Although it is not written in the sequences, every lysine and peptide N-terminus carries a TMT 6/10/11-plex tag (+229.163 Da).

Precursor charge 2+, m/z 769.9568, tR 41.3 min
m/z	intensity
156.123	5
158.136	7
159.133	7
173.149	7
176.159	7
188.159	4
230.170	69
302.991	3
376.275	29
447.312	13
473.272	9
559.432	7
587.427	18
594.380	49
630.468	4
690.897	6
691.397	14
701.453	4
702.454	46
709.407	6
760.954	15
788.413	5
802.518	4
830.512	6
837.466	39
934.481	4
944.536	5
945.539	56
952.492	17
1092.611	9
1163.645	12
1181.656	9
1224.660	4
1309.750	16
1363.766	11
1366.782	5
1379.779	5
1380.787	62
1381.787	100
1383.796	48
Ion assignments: 376.275: y1 | 447.312: y2 | 594.380: y3 | 709.407: y4 | 837.466: y6 | 952.492: y7 | 587.427: b1 | 702.454: b2 | 830.512: b4 | 945.539: b5 | 473.272: b5 2+ | 1092.611: b6 | 1163.645: b7 | 691.397: y4-H2O | 934.481: y7-H2O | 559.432: a1 | 802.518: a4 | 760.954: precursor-H2O 2+ | 230.170: tag ion
Rank 1: KDGADFAK 0.99
Modifications: only the fixed ones
Calculated monoisotopic mass: 1537.9073 Da
Explained intensity: 57%
Bond coverage: 6 of 7
Neutral mass: 1537.899 Da
Order not shown by the fragments: G3-A4

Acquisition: Derived from Equus caballus. Sample conditions: strain: Warmblood; material: gluteus medius muscle; mixed groups: myofibrillar myopathy and control horses in one TMT10 set; extract: RIPA buffer protein extract, tryptic peptides. Digestion protease: trypsin. The measurements were made on Q Exactive HF.